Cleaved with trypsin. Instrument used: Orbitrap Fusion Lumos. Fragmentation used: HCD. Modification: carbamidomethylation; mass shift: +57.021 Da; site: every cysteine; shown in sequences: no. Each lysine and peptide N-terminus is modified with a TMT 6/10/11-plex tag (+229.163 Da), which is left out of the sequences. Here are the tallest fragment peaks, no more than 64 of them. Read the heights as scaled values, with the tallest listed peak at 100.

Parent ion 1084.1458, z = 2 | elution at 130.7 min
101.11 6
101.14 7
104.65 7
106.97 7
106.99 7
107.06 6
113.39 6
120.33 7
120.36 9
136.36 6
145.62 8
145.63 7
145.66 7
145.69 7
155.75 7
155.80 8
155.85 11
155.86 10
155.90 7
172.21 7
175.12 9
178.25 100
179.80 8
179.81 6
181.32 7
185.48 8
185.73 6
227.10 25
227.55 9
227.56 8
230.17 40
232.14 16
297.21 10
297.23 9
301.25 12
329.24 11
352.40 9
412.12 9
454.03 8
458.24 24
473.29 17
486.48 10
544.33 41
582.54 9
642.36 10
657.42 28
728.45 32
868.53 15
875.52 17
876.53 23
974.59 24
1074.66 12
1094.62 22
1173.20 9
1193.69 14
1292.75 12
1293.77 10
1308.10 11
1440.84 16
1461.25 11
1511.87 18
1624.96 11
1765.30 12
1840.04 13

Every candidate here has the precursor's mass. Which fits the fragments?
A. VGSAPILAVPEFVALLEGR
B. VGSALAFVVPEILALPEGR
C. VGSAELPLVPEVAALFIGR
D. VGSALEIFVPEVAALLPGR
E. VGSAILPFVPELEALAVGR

Pick B, VGSALAFVVPEILALPEGR. Totals of matched b and y ions: 5 for A, 15 for B, 5 for C, 6 for D and 6 for E.

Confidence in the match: 99%
Peak assignments: 544.33 (b4); 230.17 (cleaved tag); 728.45 (b6); 657.42 (b5); 458.24 (y4); 974.59 (b8); 1094.62 (y10); 875.52 (b7); 473.29 (b3); 232.14 (y2); 868.53 (y8); 1193.69 (y11); 301.25 (a1); 1292.75 (y12); 329.24 (b1); 642.36 (y6); 175.12 (y1)